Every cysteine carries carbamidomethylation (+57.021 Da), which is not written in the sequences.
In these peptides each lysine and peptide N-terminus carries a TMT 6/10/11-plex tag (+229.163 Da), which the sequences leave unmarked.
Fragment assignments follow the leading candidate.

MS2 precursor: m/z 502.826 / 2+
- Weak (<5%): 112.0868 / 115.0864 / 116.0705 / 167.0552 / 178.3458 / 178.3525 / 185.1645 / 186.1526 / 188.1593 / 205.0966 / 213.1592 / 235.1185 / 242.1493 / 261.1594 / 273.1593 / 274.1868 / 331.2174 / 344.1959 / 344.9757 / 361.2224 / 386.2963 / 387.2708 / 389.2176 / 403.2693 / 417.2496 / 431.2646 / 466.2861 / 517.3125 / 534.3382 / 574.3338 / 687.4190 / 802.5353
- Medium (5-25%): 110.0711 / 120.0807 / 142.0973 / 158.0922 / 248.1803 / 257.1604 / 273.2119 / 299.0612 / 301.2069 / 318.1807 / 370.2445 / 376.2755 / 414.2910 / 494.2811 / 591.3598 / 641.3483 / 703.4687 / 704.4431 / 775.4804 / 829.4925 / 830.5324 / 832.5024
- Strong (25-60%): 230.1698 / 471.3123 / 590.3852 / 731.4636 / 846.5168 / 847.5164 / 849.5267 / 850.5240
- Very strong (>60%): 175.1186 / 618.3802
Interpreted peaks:
| m/z | ion |
|---|---|
| 175.12 | y1 +R |
| 274.19 | y2 +V |
| 387.27 | y3 +L |
| 534.34 | y4 +F |
| 591.36 | y5 +G |
| 704.44 | y6 +L |
| 301.21 | b1 +A |
| 414.29 | b2 +L |
| 471.31 | b3 +G |
| 618.38 | b4 +F |
| 731.46 | b5 +L |
| 830.53 | b6 +V |
| 158.09 | y1-NH3 |
| 257.16 | y2-NH3 |
| 370.24 | y3-NH3 |
| 517.31 | y4-NH3 |
| 574.33 | y5-NH3 |
| 687.42 | y6-NH3 |
| 273.21 | a1 |
| 386.30 | a2 |
| 590.39 | a4 |
| 703.47 | a5 |
| 802.54 | a6 |
| 185.16 | internal LV-CO |
| 205.10 | internal GF |
| 213.16 | internal LV |
| 261.16 | internal FL |
| 318.18 | internal LGF |
| 417.25 | internal GFLV |
| 431.26 | internal LGFL |
| 112.09 | R-NH3 immonium |
| 120.08 | F immonium |
| 230.17 | tag ion |
Suggested sequence: ALGFLVR (very high, 99%)
Modified residues: only the fixed ones | Molecular formula: C45[13C]4H82N11[15N]O10 | Intensity explained: 65%

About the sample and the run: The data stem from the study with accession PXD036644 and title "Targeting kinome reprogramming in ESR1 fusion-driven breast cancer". The study covers Homo sapiens and Mus musculus. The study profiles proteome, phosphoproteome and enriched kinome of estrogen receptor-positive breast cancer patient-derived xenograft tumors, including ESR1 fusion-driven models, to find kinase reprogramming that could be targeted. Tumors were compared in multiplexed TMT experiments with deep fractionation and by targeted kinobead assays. Recorded for this sample: material: patient-derived xenograft tumor; clinical group: ER-positive breast cancer; fraction: 04. Proteolysis was carried out with trypsin. The peptide ions were fragmented by HCD; the mass spectrometer was LTQ Orbitrap.